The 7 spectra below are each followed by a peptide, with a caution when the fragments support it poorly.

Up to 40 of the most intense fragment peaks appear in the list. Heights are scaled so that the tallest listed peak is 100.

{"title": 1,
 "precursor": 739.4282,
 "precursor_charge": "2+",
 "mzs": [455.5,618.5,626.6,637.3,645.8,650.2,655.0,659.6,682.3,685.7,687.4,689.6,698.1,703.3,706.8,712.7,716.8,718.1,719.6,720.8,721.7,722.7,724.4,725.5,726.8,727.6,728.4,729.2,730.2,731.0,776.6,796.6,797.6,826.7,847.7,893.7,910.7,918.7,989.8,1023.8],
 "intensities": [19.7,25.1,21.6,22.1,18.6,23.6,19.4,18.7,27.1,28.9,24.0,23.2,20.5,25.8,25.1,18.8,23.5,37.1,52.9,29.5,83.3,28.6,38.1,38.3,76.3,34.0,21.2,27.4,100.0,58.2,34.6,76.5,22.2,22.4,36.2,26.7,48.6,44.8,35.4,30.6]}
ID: LIDILNPQNKPGR
Conf.: high, 90%
Peaks accounted for: b4 (455.5), y11++ (626.6), y7 (796.6), y7 iso1 (797.6), y8 (910.7), y9 (1023.8)

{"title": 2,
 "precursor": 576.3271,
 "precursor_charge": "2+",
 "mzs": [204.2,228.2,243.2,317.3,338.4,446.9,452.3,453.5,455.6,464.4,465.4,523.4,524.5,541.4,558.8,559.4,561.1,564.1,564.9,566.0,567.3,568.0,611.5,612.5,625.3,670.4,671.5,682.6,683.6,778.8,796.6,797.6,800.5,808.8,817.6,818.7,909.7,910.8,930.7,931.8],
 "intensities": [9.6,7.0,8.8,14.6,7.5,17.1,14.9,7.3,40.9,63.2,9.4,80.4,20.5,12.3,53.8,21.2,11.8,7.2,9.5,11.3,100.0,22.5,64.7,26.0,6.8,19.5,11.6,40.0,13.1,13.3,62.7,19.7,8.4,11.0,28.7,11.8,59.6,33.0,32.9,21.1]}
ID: AGLEVAFFAVK
Conf.: very high, 99%
Peaks accounted for: y2-H2O (228.2), y3 (317.3), y8-H2O++ (446.9), b5-H2O (452.3), y4 (464.4), y4 iso1 (465.4), b6-H2O (523.4), b6-H2O iso1 (524.5), b6 (541.4), precursor-H2O++ (567.3), y5 (611.5), y5 iso1 (612.5), b7-H2O (670.4), y6 (682.6), y6 iso1 (683.6), b8-H2O (817.6), b8-H2O iso1 (818.7)

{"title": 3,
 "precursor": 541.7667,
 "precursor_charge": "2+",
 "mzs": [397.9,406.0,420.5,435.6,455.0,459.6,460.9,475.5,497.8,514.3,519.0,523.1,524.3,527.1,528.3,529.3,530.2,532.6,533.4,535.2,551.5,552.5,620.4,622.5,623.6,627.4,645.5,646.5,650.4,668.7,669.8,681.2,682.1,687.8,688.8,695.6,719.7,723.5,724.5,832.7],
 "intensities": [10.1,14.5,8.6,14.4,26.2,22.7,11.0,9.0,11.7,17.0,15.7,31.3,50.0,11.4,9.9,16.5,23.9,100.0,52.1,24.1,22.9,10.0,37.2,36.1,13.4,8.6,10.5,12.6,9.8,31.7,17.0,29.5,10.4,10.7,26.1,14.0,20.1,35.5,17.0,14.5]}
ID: DPFTAYVNR
Conf.: very high, 99%
Peaks accounted for: y4 (551.5), y4 iso1 (552.5), y5 (622.5), y5 iso1 (623.6), b6 (695.6), y6 (723.5), y6 iso1 (724.5)

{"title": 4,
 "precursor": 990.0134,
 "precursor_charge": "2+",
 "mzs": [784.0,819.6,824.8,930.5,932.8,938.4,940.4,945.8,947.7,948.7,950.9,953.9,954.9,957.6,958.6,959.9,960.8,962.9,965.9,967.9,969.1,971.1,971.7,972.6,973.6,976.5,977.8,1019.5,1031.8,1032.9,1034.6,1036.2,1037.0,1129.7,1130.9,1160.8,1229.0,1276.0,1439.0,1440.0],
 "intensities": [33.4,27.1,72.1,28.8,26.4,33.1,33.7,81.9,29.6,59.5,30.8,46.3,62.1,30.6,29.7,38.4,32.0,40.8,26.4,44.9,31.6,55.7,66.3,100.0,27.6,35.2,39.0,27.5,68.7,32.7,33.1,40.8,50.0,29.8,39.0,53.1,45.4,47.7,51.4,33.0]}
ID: ALIDKYDEPIFNENAVK
Conf.: high, 90%
Peaks accounted for: b7 (819.6), b8 (948.7), y16++ (954.9), y9 (1031.8), y9 iso1 (1032.9), y10 (1160.8), y11 (1276.0), y12 (1439.0), y12 iso1 (1440.0)

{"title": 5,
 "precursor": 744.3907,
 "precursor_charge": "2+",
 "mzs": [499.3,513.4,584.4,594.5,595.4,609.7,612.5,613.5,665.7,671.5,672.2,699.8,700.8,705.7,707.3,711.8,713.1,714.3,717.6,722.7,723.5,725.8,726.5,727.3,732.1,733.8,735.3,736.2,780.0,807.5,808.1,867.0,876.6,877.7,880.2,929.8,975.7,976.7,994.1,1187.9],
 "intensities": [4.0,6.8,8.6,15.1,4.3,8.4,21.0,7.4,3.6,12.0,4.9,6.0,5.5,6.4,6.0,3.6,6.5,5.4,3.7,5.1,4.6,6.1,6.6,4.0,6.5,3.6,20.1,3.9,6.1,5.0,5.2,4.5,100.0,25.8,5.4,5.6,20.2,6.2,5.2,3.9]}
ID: LGDGGLVPGFEEGIK
Conf.: low, 60%
Competing matches: something unlisted (low, 40%)
Peaks accounted for: b6 (513.4), a7 (584.4), b7-H2O (594.5), b7-H2O iso1 (595.4), b7 (612.5), b7 iso1 (613.5), y6 (722.7), precursor-H2O++ (735.3), y8 (876.6), y8 iso1 (877.7), y9 (975.7), y9 iso1 (976.7)

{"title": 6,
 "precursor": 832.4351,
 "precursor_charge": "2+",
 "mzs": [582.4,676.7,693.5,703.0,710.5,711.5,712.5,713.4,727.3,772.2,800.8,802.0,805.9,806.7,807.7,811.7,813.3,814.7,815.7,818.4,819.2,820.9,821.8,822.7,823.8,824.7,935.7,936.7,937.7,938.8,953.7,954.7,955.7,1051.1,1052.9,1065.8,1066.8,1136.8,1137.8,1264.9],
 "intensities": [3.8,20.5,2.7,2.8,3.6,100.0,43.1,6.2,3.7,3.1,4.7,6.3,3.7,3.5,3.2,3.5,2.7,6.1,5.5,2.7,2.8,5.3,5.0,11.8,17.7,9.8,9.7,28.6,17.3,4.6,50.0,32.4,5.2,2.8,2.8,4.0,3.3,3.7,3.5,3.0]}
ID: EGNVQAQLIPPSDAPK
Conf.: high, 90%
Peaks accounted for: b6-NH3 (582.4), y7-H2O (693.5), b7-NH3 (710.5), y7 (711.5), y7 iso1 (712.5), precursor-H2O++ (823.8), b9-H2O (935.7), b9-NH3 (936.7), y9 (937.7), y9 iso1 (938.8), b9 (953.7), b9 iso1 (954.7), y10 (1065.8), y10 iso1 (1066.8), y11 (1136.8), y12 (1264.9)

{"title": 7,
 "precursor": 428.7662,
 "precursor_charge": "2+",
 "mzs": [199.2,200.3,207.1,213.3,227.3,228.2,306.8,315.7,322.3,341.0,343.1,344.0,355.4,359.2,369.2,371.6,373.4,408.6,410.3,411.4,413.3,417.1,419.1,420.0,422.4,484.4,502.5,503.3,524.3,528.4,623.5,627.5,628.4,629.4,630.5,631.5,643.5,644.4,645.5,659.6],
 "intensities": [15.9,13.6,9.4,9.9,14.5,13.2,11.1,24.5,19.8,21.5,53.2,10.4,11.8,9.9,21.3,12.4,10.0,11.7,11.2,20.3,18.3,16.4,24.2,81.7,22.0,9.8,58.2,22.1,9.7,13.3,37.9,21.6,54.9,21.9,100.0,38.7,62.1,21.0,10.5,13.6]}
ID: no confident match

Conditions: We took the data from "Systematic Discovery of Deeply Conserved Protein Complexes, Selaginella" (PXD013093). Sample: Selaginella moellendorffii. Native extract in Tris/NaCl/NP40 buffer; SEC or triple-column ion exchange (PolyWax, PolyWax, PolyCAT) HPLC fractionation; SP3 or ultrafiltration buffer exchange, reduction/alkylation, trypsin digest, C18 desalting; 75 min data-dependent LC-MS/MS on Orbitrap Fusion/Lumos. The enzyme used for digestion was trypsin. Spectra from Orbitrap Fusion Lumos. MS2 resolution: low (0.5 m/z tolerance).